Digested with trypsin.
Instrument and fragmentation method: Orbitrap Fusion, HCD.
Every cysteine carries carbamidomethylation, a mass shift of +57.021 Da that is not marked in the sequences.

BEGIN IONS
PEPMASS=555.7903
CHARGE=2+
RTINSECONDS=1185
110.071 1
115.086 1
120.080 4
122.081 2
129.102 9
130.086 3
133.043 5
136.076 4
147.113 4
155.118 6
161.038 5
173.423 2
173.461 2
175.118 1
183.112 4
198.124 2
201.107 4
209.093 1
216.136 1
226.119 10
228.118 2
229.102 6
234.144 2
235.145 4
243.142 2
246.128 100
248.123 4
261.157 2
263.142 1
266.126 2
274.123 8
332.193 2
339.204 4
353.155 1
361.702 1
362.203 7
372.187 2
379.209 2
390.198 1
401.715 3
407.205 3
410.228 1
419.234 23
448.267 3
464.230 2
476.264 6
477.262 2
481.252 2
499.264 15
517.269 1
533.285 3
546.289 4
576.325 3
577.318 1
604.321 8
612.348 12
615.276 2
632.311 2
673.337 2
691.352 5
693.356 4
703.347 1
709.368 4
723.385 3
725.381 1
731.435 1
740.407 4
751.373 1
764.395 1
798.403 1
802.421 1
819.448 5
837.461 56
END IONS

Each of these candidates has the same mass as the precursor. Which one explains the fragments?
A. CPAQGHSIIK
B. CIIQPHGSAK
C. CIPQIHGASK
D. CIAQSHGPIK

Which one? C, CIPQIHGASK. Matching b and y ions: 1 for A, 6 for B, 9 for C and 4 for D.

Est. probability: 0.99
Fragment assignments: imm H at 110.07, y1-H2O at 129.10, y1-NH3 at 130.09, a1 at 133.04, y1 at 147.11, internal-PQ-CO at 198.12, y2-H2O at 216.14, internal-PQ at 226.12, y2 at 234.14, a2 at 246.13, internal-HGA at 266.13, b2 at 274.12, internal-IPQ at 339.20, y7-H2O^2 at 361.70, y4 at 362.20, internal-QIH at 379.21, y8-H2O^2 at 410.23, y8^2 at 419.23, internal-PQIH at 476.26, y5-H2O at 481.25, y5 at 499.26, internal-PQIHG at 533.29, internal-PQIHGA at 604.32, y6 at 612.35, y7-NH3 at 723.39, y7 at 740.41, y8-H2O at 819.45, y8 at 837.46
Probably co-isolated: NKADGENSSAFGVENK [z=3] - y2 at 261.16, y3 at 390.20, y5 at 546.29, b6 at 615.28, y6 at 693.36, y7 at 764.40